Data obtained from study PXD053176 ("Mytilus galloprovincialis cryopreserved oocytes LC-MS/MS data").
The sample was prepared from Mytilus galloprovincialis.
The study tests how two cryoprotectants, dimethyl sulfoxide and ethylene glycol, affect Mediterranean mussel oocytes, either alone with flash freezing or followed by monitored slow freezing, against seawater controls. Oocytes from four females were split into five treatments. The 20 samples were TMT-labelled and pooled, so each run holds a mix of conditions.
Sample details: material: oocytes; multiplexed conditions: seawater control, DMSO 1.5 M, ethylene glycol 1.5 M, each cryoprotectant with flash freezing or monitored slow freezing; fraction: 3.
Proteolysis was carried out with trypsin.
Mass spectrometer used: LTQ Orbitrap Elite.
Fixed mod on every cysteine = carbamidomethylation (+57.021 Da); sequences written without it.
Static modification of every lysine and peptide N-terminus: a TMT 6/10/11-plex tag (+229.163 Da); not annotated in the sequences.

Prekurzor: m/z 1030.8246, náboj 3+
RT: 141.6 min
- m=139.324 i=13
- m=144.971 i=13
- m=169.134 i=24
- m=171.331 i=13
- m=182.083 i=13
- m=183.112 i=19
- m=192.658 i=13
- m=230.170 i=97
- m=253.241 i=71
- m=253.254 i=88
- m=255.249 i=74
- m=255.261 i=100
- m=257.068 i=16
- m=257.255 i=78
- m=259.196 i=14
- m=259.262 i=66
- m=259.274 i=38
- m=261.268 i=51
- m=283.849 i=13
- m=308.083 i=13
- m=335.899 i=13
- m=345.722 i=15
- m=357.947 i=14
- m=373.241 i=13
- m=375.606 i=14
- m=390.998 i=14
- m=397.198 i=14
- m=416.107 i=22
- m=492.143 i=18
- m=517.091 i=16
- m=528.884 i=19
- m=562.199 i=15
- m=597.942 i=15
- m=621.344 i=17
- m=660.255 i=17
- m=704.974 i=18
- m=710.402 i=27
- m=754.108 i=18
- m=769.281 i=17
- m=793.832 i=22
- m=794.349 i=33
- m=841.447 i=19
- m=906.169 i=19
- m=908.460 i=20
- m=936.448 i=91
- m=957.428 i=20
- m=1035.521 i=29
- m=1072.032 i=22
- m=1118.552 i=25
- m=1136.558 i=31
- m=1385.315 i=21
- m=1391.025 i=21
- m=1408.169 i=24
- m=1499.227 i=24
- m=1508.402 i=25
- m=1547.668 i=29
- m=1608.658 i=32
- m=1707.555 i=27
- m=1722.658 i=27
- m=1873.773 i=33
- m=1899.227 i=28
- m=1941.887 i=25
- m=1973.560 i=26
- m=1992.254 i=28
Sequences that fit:
  EVYEGEVTEMSPVETENPMGGYGK	90%
Precursor mass error: -3.1 ppm
From protein: RuvB-like helicase (MGAL_10B093938, A0A8B6CPS6)
Species: Mytilus galloprovincialis
Stretches of unproven order: E1-Y3, E4-E6, E9-P18, G20-K24
Peak identities: 230.170 -> whole tag; 621.344 -> b3; 710.402 -> y5; 841.447 -> y6; 908.460 -> a6; 936.448 -> b6; 1035.521 -> b7; 1118.552 -> b8-18; 1136.558 -> b8